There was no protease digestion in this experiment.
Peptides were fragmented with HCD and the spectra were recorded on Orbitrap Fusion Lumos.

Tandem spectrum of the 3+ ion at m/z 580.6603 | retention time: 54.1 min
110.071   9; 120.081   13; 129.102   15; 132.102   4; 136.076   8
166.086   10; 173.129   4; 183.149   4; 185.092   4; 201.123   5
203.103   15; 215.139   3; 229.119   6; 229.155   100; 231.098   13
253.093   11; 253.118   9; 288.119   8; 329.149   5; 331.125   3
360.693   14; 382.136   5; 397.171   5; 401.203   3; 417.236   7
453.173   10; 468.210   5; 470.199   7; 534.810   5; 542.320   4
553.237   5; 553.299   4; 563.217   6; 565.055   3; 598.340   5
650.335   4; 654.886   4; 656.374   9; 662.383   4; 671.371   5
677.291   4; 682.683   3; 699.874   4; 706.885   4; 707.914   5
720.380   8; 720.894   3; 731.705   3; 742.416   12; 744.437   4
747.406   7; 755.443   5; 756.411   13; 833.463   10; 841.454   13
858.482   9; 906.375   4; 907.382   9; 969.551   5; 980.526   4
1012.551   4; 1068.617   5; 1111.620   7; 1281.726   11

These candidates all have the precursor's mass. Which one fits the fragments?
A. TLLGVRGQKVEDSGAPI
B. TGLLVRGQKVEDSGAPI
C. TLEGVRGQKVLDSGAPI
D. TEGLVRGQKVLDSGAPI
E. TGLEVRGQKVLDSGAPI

D: TEGLVRGQKVLDSGAPI. The number of matched b and y ions is 6 for A, 4 for B, 11 for C, 13 for D and 10 for E.

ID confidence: very strong, 99%
Marked peaks:
- 229.16: y2+
- 203.10: a2+
- 756.41: b15++
- 841.45: b8+
- 231.10: b2+
- 656.37: b6+
- 288.12: b3+
- 747.41: b15-H2O++
- 229.12: LD internal
- 201.12: LD-CO internal
- 534.81: b10++
- 1068.62: b10+
- 969.55: b9+
- 755.44: y15++
- 132.10: y1+
- 331.13: DSGA internal
- 401.20: b4+
- 720.89: b14++